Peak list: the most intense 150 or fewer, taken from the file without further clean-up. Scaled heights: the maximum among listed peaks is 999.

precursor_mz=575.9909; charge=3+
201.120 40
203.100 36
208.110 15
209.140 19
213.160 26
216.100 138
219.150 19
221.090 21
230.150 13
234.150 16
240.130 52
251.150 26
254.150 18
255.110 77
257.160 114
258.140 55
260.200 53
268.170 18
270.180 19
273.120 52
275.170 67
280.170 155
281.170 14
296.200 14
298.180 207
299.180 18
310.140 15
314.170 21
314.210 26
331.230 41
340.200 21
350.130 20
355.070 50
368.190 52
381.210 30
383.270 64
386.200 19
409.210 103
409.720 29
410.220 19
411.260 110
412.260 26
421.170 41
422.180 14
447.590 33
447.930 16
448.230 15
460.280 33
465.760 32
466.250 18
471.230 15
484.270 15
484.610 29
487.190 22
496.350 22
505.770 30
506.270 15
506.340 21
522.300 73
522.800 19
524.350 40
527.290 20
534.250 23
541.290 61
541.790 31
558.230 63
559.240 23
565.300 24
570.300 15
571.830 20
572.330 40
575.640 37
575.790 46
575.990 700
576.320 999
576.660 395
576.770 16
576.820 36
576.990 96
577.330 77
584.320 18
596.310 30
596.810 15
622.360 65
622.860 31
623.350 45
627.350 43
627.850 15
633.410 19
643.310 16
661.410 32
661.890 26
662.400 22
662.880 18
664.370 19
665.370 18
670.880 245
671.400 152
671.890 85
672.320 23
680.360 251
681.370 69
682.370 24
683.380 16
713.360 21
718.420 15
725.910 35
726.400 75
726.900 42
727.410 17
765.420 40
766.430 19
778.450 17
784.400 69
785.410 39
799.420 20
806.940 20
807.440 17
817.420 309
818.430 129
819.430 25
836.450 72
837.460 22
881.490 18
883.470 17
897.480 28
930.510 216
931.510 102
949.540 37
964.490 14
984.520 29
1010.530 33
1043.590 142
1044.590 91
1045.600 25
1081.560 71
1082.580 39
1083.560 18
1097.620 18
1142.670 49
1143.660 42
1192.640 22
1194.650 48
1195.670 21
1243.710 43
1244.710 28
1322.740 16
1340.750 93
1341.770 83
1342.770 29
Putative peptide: LGSQPTVILHGYEAIK
Posterior probability: 99%
Formula: C79H128N20O23 | Error: +2.7 ppm | Matched intensity: 62% | Cleavages seen: 13 of 15 | Measured neutral mass: 1724.951 Da
Fragment assignments: 576.320 = parent(3+) isotope, 575.990 = parent(3+), 576.660 = parent(3+) 2nd isotope, 817.420 = y7, 680.360 = y6, 670.880 = y12(2+), 930.510 = y8, 1043.590 = y9, 216.100 = int. SQ, 818.430 = y7 isotope, 411.260 = int. PTVI, 409.210 = y7(2+), 931.510 = y8 isotope, 576.990 = parent(3+) 3rd isotope, 1340.750 = y12, 1044.590 = y9 isotope, 255.110 = int. GSQ-18, 726.400 = y13-17(2+), 522.300 = y9(2+), 622.360 = y11(2+), 258.140 = b3, 260.200 = y2, 273.120 = int. GSQ, 240.130 = b3-18, 368.190 = b4-18, 1142.670 = y10, 623.350 = y5, 1243.710 = y11, 726.900 = y13-17(2+) isotope, 331.230 = y3, 421.170 = int. GYEA, 725.910 = y13-18(2+), 460.280 = y4, 465.760 = y8(2+), 622.860 = y11(2+) isotope, 1244.710 = y11 isotope, 412.260 = int. PTVI isotope, 213.160 = int. VI, 251.150 = int. LH, 314.210 = y3-17, 661.890 = y12-18(2+), 819.430 = y7 2nd isotope, 1045.600 = y9 2nd isotope, 314.170 = int. EAI, 806.940 = y15(2+), 799.420 = y7-18, 571.830 = y10(2+), 386.200 = b4, 522.800 = y9(2+) isotope, 778.450 = b8-18, 807.440 = y15(2+) isotope, 1322.740 = y12-18, 230.150 = a3

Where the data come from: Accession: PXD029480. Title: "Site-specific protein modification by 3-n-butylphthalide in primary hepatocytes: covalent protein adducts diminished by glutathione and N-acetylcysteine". Sample from Rattus norvegicus. Primary rat hepatocyte proteins digested and analysed by LC-MS/MS on a Q Exactive HF-X to identify 3-OH-NBP-modified Cys, Lys and Ser sites. The proteins underwent trypsin digestion. Source instrument: Q Exactive HF-X.